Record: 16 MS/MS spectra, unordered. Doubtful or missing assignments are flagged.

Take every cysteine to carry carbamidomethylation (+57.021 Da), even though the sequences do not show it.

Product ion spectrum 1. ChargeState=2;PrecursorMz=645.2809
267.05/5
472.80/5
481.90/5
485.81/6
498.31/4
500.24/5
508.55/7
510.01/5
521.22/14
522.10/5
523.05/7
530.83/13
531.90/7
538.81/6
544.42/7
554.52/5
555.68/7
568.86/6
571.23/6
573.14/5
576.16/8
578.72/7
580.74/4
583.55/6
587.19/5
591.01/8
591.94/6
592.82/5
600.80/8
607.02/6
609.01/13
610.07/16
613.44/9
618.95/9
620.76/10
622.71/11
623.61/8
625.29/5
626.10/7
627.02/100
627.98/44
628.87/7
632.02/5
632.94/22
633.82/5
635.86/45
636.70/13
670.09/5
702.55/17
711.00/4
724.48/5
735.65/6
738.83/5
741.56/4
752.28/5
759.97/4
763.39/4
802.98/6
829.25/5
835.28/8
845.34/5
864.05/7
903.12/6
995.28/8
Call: M[+15.9949]FMEDVPNYK [85%]; else MFM[+15.9949]EDVPNYK [5%]
Too few site-determining ions to place the modification firmly.
Monoisotopic mass: 1288.5468 Da
Intensity explained: 13%
Backbone bonds with an ion: 3 of 9
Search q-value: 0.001
Stretches of unproven order: M1-F2, M3-D5, P7-K10
Marked peaks, assuming the first:
521.22	y4
995.28	y8
670.09	b5
267.05	a2
635.86	precursor-H2O++
522.10	y4 iso1

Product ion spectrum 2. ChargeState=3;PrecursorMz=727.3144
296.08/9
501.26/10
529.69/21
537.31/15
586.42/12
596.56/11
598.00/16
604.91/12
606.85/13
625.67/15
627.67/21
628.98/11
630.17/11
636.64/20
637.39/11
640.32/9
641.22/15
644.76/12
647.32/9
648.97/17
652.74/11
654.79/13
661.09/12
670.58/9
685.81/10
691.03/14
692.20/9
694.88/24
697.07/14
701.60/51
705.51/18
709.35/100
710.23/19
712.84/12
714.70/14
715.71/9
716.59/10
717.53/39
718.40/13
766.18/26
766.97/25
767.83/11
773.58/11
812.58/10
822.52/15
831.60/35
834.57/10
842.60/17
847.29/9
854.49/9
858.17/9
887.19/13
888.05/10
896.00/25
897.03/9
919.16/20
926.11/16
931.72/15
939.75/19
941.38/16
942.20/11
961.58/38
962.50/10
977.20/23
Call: EEMEEMETLFHVDAAAGDR [90%]
Monoisotopic mass: 2178.9198 Da
Intensity explained: 18%
Backbone bonds with an ion: 6 of 18
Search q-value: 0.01
Stretches of unproven order: E5-M6, E7-T8, F10-R19
Marked peaks:
529.69	y10++
586.42	y11++
701.60	y13++
831.60	y15++
896.00	y16++
961.58	y17++
630.17	b5-H2O

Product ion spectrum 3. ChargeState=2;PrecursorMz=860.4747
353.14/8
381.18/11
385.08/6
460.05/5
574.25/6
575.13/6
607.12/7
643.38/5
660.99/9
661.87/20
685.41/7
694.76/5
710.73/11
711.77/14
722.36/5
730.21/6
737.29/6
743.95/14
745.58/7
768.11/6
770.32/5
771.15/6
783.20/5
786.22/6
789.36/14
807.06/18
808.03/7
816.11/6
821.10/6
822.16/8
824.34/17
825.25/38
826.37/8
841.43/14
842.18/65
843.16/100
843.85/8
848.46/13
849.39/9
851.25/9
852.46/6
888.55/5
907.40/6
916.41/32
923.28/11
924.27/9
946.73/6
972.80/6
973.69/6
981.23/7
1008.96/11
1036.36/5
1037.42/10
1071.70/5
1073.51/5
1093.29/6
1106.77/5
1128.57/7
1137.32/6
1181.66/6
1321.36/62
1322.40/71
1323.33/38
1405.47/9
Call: LVSVPSTLTTFNVWR [90%]
Monoisotopic mass: 1718.9356 Da
Intensity explained: 13%
Backbone bonds with an ion: 4 of 14
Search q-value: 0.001
Stretches of unproven order: L1-V4, P5-L8, T10-F11, N12-R15
Marked peaks:
574.25	y4
822.16	y6
923.28	y7
1321.36	y11
381.18	b4-H2O
1128.57	b11-H2O
851.25	precursor-H2O++

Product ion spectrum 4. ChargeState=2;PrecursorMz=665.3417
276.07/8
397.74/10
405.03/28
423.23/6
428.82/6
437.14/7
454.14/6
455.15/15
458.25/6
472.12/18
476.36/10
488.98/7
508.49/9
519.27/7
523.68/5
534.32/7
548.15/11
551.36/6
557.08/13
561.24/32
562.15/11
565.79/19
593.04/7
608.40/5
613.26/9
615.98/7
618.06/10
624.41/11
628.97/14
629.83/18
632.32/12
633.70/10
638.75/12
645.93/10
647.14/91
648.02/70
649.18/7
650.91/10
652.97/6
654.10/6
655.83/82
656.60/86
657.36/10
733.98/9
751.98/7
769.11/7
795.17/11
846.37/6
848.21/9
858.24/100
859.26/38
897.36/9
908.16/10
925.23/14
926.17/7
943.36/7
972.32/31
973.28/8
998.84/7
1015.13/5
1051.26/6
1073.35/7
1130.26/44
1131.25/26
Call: AQGTNPVTGVETR [99%]
Monoisotopic mass: 1328.6684 Da
Intensity explained: 49%
Backbone bonds with an ion: 8 of 12
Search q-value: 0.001
Stretches of unproven order: P6-T8, G9-V10, T12-R13
Marked peaks:
276.07	y2
405.03	y3
561.24	y5
858.24	y8
972.32	y9
1073.35	y10
1130.26	y11
565.79	y11++
629.83	y12++
472.12	b5
769.11	b8
925.23	b10
454.14	b5-H2O
455.15	b5-NH3
908.16	b10-NH3
897.36	a10
656.60	precursor-H2O++
562.15	y5 iso1
859.26	y8 iso1
926.17	b10 iso1
973.28	y9 iso1
1131.25	y11 iso1

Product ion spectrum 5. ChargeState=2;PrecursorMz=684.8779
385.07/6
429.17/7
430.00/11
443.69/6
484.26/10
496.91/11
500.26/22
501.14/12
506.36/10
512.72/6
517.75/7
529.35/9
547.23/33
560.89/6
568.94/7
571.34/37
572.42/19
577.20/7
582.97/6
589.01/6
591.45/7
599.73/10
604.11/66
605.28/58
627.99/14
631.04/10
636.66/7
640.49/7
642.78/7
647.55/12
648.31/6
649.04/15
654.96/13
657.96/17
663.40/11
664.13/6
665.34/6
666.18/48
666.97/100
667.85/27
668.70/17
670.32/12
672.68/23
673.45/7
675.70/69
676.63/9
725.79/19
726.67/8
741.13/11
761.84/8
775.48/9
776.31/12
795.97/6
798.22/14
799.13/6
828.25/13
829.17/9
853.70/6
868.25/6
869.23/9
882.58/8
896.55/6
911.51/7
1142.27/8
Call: LLEGQSGIAPIDR [90%]
Monoisotopic mass: 1367.7409 Da
Intensity explained: 21%
Backbone bonds with an ion: 5 of 12
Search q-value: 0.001
Stretches of unproven order: E3-Q5, G7-I8, P10-R13
Marked peaks:
500.26	y4
571.34	y5
741.13	y7
828.25	y8
1142.27	y11
798.22	b8
869.23	b9
627.99	b6 or y12++
675.70	precursor-H2O++
799.13	b8 iso1

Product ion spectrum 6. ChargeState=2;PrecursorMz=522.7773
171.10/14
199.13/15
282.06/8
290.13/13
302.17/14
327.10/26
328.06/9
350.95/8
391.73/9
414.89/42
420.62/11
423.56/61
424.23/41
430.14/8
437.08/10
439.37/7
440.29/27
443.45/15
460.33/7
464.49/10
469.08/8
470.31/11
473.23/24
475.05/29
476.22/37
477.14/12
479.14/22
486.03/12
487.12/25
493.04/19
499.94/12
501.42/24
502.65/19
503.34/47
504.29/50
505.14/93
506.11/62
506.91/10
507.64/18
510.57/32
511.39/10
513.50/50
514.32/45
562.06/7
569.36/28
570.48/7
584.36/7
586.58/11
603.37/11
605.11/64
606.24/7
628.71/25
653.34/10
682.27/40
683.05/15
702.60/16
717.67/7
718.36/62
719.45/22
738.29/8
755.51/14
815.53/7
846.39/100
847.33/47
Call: VVQLEWDR [99%]
Monoisotopic mass: 1043.5400 Da
Intensity explained: 41%
Backbone bonds with an ion: 6 of 7
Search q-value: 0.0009
Stretches of unproven order: D7-R8
Marked peaks:
290.13	y2
476.22	y3
605.11	y4
718.36	y5
846.39	y6
423.56	y6++
473.23	y7++
199.13	b2
327.10	b3
440.29	b4
569.36	b5
755.51	b6
738.29	b6-NH3
171.10	a2
513.50	precursor-H2O++
477.14	y3 iso1
570.48	b5 iso1
606.24	y4 iso1
719.45	y5 iso1
847.33	y6 iso1

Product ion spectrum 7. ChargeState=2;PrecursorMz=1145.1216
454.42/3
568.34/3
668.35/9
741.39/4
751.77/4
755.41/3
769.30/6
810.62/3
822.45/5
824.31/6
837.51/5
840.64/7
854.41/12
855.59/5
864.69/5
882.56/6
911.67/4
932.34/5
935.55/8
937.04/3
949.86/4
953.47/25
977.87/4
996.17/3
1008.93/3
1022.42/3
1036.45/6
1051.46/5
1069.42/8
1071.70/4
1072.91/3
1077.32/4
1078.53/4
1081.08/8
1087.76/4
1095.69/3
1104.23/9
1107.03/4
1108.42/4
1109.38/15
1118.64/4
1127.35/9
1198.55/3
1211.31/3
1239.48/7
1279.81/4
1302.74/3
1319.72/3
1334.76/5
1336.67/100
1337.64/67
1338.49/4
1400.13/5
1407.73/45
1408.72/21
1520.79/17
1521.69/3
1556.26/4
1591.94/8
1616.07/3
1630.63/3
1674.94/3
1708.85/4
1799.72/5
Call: LVVGDITALAPGTGSLSVFTNEK [90%]
Monoisotopic mass: 2288.2264 Da
Intensity explained: 61%
Backbone bonds with an ion: 6 of 22
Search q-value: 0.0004
Stretches of unproven order: L1-T7, G12-L16, S17-K23
Marked peaks:
824.31	y7
1239.48	y12
1336.67	y13
1407.73	y14
1520.79	y15
1591.94	y16
769.30	b8
882.56	b9
953.47	b10
1319.72	y13-NH3
1674.94	y17-H2O
935.55	b10-H2O
1334.76	b15-H2O
741.39	a8
854.41	a9
1337.64	y13 iso1
1408.72	y14 iso1
1521.69	y15 iso1

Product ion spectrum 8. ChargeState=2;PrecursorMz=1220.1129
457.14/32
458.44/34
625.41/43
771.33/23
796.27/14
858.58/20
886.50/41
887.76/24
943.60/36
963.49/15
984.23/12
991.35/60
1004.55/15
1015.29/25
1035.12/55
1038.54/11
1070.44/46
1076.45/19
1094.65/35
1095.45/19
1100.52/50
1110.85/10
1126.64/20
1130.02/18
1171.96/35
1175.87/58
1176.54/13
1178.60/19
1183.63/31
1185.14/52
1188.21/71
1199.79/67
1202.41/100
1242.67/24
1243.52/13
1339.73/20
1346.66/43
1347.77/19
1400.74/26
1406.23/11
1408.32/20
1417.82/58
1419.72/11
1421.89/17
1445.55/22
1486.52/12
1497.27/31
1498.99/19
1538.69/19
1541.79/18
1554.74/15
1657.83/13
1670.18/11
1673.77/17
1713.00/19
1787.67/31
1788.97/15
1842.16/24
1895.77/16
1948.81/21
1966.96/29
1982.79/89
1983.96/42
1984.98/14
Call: FDYILNQQAFVDVDTNVPVNK [90%]
Monoisotopic mass: 2438.2118 Da
Intensity explained: 32%
Backbone bonds with an ion: 9 of 20
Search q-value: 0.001
Stretches of unproven order: F1-L5, D12-V13, T15-V17, P18-K21
Marked peaks:
457.14	y4
771.33	y7
886.50	y8
1100.52	y10
1199.79	y11
1346.66	y12
1417.82	y13
1673.77	y15
1787.67	y16
1339.73	b11
1982.79	b17
1400.74	y13-NH3
1004.55	b8-H2O
1076.45	b9-NH3
1347.77	y12 iso1
1983.96	b17 iso1

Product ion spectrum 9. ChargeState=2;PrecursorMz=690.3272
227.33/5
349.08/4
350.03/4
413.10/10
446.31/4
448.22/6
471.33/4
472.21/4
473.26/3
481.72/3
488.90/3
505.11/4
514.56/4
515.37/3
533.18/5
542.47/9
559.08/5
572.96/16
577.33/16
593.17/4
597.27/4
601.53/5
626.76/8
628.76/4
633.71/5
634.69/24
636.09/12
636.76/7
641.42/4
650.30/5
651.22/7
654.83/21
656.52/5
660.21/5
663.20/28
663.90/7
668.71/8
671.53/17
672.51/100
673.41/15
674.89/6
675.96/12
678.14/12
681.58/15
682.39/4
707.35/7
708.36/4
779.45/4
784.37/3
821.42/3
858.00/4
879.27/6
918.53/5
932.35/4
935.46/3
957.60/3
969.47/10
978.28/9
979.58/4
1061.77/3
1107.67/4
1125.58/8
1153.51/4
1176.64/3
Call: ILM[+15.9949]DAINDESSR [90%]
Monoisotopic mass: 1378.6398 Da
Intensity explained: 13%
Backbone bonds with an ion: 4 of 11
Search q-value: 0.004
Stretches of unproven order: M3-I6, D8-E9, S10-R12
Marked peaks:
349.08	y3
593.17	y5
707.35	y6
1153.51	y10
577.33	y10++
227.33	b2
471.33	b4-H2O
542.47	b5-H2O
681.58	precursor-H2O++
708.36	y6 iso1

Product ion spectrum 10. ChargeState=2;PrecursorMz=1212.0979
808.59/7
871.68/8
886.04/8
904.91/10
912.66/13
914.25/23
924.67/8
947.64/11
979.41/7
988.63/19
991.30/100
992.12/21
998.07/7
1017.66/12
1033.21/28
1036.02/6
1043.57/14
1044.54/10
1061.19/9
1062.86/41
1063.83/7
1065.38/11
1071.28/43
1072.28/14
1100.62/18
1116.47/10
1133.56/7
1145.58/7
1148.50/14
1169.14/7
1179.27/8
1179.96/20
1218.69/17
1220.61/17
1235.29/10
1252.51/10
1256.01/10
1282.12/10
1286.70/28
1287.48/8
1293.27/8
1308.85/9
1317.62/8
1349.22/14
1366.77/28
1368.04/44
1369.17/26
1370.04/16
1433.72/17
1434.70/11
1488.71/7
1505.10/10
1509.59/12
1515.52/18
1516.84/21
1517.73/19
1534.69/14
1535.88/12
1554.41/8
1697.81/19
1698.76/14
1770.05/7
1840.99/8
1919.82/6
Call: AEGTPQAAYTFDAGPNAVLFAPSK [90%]
Monoisotopic mass: 2422.1805 Da
Intensity explained: 19%
Backbone bonds with an ion: 8 of 23
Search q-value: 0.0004
Stretches of unproven order: A1-T4, P5-A8, P15-K24
Marked peaks:
1043.57	y10
1100.62	y11
1286.70	y13
1433.72	y14
1534.69	y15
1697.81	y16
1033.21	y20++
1252.51	b12
1044.54	y10 iso1
1434.70	y14 iso1
1535.88	y15 iso1
1698.76	y16 iso1

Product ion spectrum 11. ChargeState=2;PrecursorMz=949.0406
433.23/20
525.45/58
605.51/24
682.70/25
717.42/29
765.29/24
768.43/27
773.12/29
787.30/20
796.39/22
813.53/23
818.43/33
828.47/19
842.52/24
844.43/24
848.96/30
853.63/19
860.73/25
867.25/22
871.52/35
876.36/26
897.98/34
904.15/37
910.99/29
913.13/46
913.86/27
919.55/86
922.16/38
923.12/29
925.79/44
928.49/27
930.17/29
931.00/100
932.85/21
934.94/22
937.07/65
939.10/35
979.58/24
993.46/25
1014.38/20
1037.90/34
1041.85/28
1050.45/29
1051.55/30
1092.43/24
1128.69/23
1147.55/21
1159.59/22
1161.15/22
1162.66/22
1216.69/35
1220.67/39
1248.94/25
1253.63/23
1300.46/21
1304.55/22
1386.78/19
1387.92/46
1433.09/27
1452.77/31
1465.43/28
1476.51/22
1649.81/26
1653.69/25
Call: EGLLVGISSGAAAAAAIQVAK [45%]; else EGILVGISSGAAAAAAIQVAK [45%]
These differ only by I and L, which have the same mass.
Marked peaks, assuming the first:
1452.77	b17
913.13	y10 or b10

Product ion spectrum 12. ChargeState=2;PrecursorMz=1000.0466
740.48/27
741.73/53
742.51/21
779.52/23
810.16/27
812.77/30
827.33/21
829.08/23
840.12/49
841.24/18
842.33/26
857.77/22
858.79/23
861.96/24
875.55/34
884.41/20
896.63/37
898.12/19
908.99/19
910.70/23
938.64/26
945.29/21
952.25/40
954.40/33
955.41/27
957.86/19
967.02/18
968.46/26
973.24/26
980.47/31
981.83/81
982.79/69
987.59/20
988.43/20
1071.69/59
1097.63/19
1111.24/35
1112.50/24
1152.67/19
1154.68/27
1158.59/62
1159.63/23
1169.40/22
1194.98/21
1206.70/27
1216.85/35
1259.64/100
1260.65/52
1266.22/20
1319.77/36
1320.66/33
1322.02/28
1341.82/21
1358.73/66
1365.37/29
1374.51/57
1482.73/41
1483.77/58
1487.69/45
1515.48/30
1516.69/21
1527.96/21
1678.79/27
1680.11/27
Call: AILSQQVTSPVQWEATLK [90%]
Monoisotopic mass: 1998.0786 Da
Intensity explained: 20%
Backbone bonds with an ion: 5 of 17
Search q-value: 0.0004
Stretches of unproven order: A1-Q6, P10-V11, Q12-K18
Marked peaks:
875.55	y7
1071.69	y9
1158.59	y10
1259.64	y11
1358.73	y12
740.48	b7
1159.63	y10 iso1
1260.65	y11 iso1

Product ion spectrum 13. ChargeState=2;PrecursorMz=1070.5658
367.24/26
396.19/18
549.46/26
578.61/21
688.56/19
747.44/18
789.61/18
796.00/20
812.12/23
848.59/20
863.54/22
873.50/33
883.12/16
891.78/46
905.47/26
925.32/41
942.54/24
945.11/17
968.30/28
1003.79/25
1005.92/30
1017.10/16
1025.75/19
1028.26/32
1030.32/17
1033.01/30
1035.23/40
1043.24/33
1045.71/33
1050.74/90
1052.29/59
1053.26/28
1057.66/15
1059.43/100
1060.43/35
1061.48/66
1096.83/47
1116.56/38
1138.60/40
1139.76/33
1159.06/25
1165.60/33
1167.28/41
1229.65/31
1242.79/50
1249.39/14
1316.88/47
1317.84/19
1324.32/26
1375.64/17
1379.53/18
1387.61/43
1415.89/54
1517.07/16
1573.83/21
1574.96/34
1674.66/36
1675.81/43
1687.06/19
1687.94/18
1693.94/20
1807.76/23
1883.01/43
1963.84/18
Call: EKPVIGTVSAVGPGTLGEDGTR [99%]
Monoisotopic mass: 2139.1172 Da
Intensity explained: 34%
Backbone bonds with an ion: 13 of 21
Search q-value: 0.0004
Stretches of unproven order: P3-V4, G6-T7, A10-V11, L16-D19, G20-R22
Marked peaks:
747.44	y7
848.59	y8
905.47	y9
1059.43	y11
1229.65	y13
1316.88	y14
1415.89	y15
1573.83	y17
1687.06	y18
1883.01	y20
1005.92	y21++
1138.60	b12
1807.76	b19
549.46	b5-H2O
1375.64	b15-H2O
1061.48	precursor-H2O++
1060.43	y11 iso1
1139.76	b12 iso1
1317.84	y14 iso1
1687.94	y18 iso1

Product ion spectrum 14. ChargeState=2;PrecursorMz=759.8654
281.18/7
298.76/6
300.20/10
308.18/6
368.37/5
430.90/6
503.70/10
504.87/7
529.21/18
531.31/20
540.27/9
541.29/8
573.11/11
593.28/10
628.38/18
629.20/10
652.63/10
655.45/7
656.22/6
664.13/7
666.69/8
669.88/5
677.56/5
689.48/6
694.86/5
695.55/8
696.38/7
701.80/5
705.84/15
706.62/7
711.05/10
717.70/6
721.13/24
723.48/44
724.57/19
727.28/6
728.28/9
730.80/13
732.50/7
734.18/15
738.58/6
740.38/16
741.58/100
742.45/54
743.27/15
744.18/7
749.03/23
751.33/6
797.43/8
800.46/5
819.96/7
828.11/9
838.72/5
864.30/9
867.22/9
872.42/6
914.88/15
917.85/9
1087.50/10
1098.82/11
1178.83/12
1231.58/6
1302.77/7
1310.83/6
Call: APTEQQDAM[+15.9949]VSGLR [90%]
Monoisotopic mass: 1517.7144 Da
Intensity explained: 7%
Backbone bonds with an ion: 3 of 13
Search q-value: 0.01
Stretches of unproven order: A1-Q6, D7-M9, S11-R14
Marked peaks:
531.31	y5
864.30	y8
655.45	b6
1087.50	b10
732.50	y7-NH3

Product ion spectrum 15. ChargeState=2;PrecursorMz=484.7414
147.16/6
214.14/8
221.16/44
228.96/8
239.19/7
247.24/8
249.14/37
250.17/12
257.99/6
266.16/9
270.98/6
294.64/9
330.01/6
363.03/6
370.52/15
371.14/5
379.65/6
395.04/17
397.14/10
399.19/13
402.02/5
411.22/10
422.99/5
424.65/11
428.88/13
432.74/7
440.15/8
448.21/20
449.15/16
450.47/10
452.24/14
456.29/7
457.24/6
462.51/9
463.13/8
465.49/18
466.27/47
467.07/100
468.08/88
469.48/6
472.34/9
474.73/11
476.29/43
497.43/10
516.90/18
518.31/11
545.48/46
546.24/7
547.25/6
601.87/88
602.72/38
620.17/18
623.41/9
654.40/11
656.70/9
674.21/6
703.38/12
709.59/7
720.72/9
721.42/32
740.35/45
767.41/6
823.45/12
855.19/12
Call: LDFM[+15.9949]DALK [90%]
Monoisotopic mass: 967.4685 Da
Intensity explained: 8%
Backbone bonds with an ion: 3 of 7
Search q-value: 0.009
Stretches of unproven order: F3-L7
Marked peaks:
147.16	y1
740.35	y6
855.19	y7
228.96	b2
620.17	b5-H2O

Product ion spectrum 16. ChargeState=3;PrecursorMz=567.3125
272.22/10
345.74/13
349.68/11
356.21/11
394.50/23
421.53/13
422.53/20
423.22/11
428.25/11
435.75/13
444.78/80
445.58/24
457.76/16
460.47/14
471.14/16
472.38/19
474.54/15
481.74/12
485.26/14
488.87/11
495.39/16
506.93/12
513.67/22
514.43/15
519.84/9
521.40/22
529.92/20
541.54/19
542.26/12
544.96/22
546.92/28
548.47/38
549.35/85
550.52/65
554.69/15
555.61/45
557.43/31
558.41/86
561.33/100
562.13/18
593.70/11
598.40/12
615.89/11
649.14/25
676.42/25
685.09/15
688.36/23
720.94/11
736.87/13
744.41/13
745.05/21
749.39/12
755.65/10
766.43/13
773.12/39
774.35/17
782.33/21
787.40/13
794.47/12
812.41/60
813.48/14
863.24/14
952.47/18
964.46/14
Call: HGIAVTAHTPLGGGVANK [90%]
Monoisotopic mass: 1698.9166 Da
Intensity explained: 14%
Backbone bonds with an ion: 3 of 17
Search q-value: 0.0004
Stretches of unproven order: H1-H8, P10-V15, A16-K18
Marked peaks:
812.41	y9
787.40	b8
394.50	b8++
444.78	b9++
685.09	b15++
813.48	y9 iso1

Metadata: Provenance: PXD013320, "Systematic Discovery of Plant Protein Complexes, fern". Sample from Ceratopteris richardii. Digestion protease: trypsin. MS used: Orbitrap Fusion. MS2 resolution: low (0.5 m/z tolerance).